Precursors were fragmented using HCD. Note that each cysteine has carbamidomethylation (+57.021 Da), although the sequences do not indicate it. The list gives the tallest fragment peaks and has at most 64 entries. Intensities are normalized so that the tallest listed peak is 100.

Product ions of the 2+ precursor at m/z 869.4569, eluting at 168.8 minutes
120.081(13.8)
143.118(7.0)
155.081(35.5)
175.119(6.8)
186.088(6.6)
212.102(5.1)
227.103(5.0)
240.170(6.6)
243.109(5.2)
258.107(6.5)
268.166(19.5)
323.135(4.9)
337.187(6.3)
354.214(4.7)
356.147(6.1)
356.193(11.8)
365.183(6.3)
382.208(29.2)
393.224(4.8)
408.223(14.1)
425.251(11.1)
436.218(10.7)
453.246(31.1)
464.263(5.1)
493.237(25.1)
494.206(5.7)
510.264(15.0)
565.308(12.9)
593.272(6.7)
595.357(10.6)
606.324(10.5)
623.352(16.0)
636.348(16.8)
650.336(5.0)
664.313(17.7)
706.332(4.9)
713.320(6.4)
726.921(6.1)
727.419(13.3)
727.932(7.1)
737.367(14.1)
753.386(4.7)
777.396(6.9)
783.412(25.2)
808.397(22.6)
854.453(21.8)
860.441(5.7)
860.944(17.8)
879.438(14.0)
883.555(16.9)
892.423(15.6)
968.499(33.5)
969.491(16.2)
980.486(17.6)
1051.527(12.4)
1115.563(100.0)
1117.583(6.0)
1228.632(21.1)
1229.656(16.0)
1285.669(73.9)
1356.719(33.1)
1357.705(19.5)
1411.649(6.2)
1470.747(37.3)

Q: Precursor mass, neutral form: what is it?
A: Subtract 1.00728 from the m/z and multiply the result by 2: 1736.899 Da.

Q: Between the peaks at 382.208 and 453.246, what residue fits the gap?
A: The residue matching the gap of 71.038 is alanine (A), residue mass 71.037.

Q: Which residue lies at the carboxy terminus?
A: R, arginine.

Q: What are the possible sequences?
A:
  PGINAGIFNAFATAAFR (very high)

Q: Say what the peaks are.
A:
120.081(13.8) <Imm-F>
143.118(7.0) <unassigned>
155.081(35.5) <b2>
175.119(6.8) <y1>
186.088(6.6) <int(NA)>
212.102(5.1) <unassigned>
227.103(5.0) <unassigned>
240.170(6.6) <a3>
243.109(5.2) <int(NAG)>
258.107(6.5) <unassigned>
268.166(19.5) <b3>
323.135(4.9) <unassigned>
337.187(6.3) <unassigned>
354.214(4.7) <a4>
356.147(6.1) <unassigned>
356.193(11.8) <int(GINA)>
365.183(6.3) <b4-NH3>
382.208(29.2) <b4>
393.224(4.8) <y3>
408.223(14.1) <unassigned>
425.251(11.1) <a5>
436.218(10.7) <b5-NH3>
453.246(31.1) <b5>
464.263(5.1) <y4>
493.237(25.1) <b6-NH3>
494.206(5.7) <unassigned>
510.264(15.0) <b6>
565.308(12.9) <y5>
593.272(6.7) <unassigned>
595.357(10.6) <a7>
606.324(10.5) <b7-NH3>
623.352(16.0) <b7>
636.348(16.8) <y6>
650.336(5.0) <unassigned>
664.313(17.7) <unassigned>
706.332(4.9) <unassigned>
713.320(6.4) <unassigned>
726.921(6.1) <unassigned>
727.419(13.3) <unassigned>
727.932(7.1) <unassigned>
737.367(14.1) <unassigned>
753.386(4.7) <b8-NH3>
777.396(6.9) <unassigned>
783.412(25.2) <y7>
808.397(22.6) <unassigned>
854.453(21.8) <y8>
860.441(5.7) <unassigned>
860.944(17.8) <parent-NH3^2>
879.438(14.0) <unassigned>
883.555(16.9) <unassigned>
892.423(15.6) <unassigned>
968.499(33.5) <y9>
969.491(16.2) <unassigned>
980.486(17.6) <unassigned>
1051.527(12.4) <unassigned>
1115.563(100.0) <y10>
1117.583(6.0) <unassigned>
1228.632(21.1) <unassigned>
1229.656(16.0) <unassigned>
1285.669(73.9) <y12>
1356.719(33.1) <y13>
1357.705(19.5) <unassigned>
1411.649(6.2) <unassigned>
1470.747(37.3) <y14>

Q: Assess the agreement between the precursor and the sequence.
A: Computed m/z 869.4572, giving -0.3 ppm error.

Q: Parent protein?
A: Peroxidasin homolog (PXDN, Q92626), residues 1055 to 1071.

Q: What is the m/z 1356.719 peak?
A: m/z 1356.719: y13, the last 13 residues (AGIFNAFATAAFR), charge 1+.

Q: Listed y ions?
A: y1, y3, y4, y5, y6, y7, y8, y9, y10, y12, y13 and y14.